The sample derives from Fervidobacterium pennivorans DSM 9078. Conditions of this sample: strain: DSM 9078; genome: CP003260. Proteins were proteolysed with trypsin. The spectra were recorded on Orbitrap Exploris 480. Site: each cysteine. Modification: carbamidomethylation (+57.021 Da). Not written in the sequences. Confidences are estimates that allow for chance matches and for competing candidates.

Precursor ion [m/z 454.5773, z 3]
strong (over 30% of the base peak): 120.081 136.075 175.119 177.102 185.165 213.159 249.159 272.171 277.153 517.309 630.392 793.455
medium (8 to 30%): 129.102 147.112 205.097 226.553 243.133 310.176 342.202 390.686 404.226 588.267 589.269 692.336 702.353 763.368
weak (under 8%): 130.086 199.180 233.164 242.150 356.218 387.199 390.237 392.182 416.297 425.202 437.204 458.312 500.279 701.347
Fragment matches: 175.119 (y1) | 272.171 (y2) | 387.199 (y3) | 500.279 (y4) | 692.336 (b6) | 763.368 (b7) | 136.075 (immonium Y)
Candidates:
* SRGYIDAVIDPR (0.90)
Modifications: none
Elemental formula: C59H96N18O19
Mass error: +0.1 ppm
Explained intensity: 20%
Cleavages seen: 6 of 11
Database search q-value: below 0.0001
Protein's organism: Fervidobacterium pennivorans
Order taken from the database: S1-D6